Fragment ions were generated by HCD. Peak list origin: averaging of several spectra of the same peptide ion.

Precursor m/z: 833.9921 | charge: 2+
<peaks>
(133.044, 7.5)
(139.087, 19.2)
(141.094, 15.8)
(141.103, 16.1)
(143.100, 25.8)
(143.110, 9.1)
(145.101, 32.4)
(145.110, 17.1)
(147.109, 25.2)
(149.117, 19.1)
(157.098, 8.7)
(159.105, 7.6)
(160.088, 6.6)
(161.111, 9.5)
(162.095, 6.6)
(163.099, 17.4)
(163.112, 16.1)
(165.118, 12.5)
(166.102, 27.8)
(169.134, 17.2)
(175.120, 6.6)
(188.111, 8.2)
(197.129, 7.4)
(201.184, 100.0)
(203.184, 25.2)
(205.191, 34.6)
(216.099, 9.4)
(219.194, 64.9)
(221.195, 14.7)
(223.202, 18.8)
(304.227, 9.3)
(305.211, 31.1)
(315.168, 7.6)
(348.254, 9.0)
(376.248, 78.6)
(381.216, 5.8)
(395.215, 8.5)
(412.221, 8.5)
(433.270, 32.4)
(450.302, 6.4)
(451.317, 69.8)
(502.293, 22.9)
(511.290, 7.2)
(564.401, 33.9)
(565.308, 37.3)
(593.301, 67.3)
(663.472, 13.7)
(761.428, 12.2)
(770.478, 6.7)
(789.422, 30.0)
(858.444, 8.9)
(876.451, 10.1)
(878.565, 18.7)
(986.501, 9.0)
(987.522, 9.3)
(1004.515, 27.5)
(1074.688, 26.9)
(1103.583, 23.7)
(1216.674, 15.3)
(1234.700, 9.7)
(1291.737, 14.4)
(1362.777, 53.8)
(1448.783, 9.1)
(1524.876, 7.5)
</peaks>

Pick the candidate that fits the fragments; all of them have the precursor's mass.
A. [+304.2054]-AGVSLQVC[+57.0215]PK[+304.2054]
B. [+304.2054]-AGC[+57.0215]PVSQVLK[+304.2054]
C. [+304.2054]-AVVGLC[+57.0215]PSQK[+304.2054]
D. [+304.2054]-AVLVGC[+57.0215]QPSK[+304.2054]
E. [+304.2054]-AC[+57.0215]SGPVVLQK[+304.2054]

The answer is B. Ion matches (b and y): 6 for A, 15 for B, 4 for C, 4 for D and 5 for E.

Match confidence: very strong
Peak labels:
376.248	b1
451.317	y1
593.301	b3
565.308	a3
564.401	y2
433.270	b2
305.211	whole tag
789.422	b5
1004.515	b7
1074.688	y7
1103.583	b8
878.565	y5
169.134	int(PV-28)
1216.674	b9
1291.737	y9
663.472	y3
761.428	a5
876.451	b6
1234.700	y8
216.099	int(SQ)
348.254	a1
986.501	b7-18
858.444	b6-18
412.221	int(PVSQ)
315.168	int(VSQ)
133.044	imm(C(cam))
197.129	int(PV)
511.290	int(PVSQV)